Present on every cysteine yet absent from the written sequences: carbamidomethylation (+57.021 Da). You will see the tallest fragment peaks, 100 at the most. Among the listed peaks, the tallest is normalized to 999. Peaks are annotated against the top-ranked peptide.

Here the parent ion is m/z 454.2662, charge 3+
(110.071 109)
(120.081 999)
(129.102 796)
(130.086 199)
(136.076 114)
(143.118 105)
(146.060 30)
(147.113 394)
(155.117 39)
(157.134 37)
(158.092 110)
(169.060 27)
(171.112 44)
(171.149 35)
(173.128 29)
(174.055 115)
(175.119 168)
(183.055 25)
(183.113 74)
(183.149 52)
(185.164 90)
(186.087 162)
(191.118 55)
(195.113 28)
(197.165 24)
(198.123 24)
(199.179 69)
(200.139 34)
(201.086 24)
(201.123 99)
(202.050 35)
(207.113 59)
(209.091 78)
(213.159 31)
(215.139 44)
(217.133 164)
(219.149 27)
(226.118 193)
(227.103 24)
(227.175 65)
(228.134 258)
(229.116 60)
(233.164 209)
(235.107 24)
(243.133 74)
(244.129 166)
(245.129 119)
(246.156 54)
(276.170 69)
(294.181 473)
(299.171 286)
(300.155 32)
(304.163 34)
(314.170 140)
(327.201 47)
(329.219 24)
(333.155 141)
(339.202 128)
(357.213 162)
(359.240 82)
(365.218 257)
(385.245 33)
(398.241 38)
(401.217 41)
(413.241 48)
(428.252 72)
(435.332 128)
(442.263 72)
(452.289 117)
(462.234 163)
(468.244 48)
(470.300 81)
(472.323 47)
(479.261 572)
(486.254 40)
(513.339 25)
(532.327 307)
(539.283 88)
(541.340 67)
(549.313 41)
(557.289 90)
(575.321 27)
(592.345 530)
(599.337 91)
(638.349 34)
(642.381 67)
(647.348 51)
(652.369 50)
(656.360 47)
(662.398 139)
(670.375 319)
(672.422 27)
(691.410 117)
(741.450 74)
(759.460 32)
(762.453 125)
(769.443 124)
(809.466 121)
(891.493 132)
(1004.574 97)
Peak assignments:
- 147.113: y1 +K
- 294.181: y2 +F
- 365.218: y3 +A
- 183.113: y3^2
- 479.261: y4 +N
- 592.345: y5 +I
- 691.410: y6 +V
- 762.453: y7 +A
- 891.493: y8 +E
- 1004.574: y9 +L
- 229.116: b2 +LD
- 357.213: b3 +K
- 470.300: b4 +L
- 599.337: b5 +E
- 670.375: b6 +A
- 769.443: b7 +V
- 129.102: y1-H2O
- 130.086: y1-NH3
- 276.170: y2-H2O
- 462.234: y4-NH3
- 575.321: y5-NH3
- 339.202: b3-H2O
- 452.289: b4-H2O
- 652.369: b6-H2O
- 201.123: a2
- 329.219: a3
- 642.381: a6
- 741.450: a7
- 143.118: int. AV-CO
- 158.092: int. NA-CO
- 171.112: int. AV
- 185.164: int. VI-CO
- 186.087: int. NA
- 200.139: int. IN-CO
- 201.086: int. EA
- 213.159: int. VI
- 215.139: int. LE-CO
- 228.134: int. IN
- 243.133: int. LE
- 244.129: int. DK
- 299.171: int. INA
- 300.155: int. EAV
- 314.170: int. LEA
- 327.201: int. VIN
- 333.155: int. NAF
- 398.241: int. AVIN
- 413.241: int. LEAV
- 442.263: int. KLEA
- 486.254: int. DKLE
- 120.081: imm F
Candidate: LDKLEAVINAFK (very high)
Modifications: none
Formula: C63H105N15O18
Mass error: +0.4 ppm
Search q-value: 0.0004
Source protein: Oligomycin sensitivity conferral protein (LOC118276208, A0A2H1VHR2)
Neutral mass: 1359.777 Da
Residues whose order the peaks leave open: L1-D2

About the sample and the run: Species in the dataset: Spodoptera frugiperda and Trichoplusia ni. Sample conditions: strain: Sf21; material: cells; extract: tryptic peptides, high pH reversed-phase prefractionated; method: MaxQuant Andromeda peak list, HCD FTMS. Proteolytic enzyme: trypsin. Charge deconvolution was applied to those fragments whose charge was readable.